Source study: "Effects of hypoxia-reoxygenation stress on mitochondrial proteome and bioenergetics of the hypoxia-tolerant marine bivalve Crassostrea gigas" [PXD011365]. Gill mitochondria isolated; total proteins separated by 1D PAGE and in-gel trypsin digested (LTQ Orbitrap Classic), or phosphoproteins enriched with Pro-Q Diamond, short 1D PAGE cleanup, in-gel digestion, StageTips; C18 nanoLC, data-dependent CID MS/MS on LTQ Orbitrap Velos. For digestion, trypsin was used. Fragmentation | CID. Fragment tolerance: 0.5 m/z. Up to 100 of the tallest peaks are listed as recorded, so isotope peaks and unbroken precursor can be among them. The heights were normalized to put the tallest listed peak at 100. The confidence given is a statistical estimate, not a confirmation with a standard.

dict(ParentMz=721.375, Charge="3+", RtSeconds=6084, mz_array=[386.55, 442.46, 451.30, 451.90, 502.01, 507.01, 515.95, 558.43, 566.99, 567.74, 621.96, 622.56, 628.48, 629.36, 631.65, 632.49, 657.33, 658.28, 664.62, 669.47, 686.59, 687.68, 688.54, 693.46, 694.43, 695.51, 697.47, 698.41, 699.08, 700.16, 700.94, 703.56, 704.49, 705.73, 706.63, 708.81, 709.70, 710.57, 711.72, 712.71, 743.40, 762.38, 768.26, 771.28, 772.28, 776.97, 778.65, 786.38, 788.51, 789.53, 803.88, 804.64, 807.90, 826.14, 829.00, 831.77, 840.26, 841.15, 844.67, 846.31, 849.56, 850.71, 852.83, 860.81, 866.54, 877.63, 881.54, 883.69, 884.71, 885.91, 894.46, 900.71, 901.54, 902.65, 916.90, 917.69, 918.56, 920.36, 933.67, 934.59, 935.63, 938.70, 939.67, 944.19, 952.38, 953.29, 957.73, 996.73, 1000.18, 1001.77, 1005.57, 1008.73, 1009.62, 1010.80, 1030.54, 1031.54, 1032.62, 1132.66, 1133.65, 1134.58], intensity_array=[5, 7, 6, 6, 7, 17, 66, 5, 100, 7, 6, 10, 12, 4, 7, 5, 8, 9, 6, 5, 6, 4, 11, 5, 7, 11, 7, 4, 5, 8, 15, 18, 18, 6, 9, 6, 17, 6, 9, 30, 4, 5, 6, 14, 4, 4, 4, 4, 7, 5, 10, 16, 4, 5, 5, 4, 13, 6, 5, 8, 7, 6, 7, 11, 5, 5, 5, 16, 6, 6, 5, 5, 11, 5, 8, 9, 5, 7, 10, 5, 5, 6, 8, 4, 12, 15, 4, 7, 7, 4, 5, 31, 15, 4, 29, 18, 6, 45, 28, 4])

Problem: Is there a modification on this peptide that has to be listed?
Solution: Yes, this peptide has carbamidomethylation on C6.

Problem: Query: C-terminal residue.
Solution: K (lysine).

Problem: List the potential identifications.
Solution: QRPFVC[Carbamidomethyl]IEPDANLYQAIK [almost certain]

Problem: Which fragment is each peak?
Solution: 566.99 is y10++, 515.95 is b8++, 1132.66 is y10, 1008.73 is b17++, 1030.54 is b8, 1133.65 is y10 isotope, 1031.54 is b8 isotope, 771.28 is b13++ or b6-NH3, 628.48 is b5, 952.38 is b16++, 901.54 is b7, 939.67 is y16++, 916.90 is b15++, 657.33 is b11++, 849.56 is y7, 788.51 is b6, 629.36 is b5 isotope

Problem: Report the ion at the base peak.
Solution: The ion y10++ gives the peak at m/z 566.99; it corresponds to the last 10 residues (PDANLYQAIK), charge 2+.

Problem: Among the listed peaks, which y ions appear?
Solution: y7, y10 and y16.

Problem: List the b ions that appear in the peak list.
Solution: b5, b6, b7, b8, b11, b15, b16 and b17.

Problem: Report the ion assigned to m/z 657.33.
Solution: What appears at m/z 657.33 is b11++, namely the first 11 residues (QRPFVCIEPDA), charge 2+.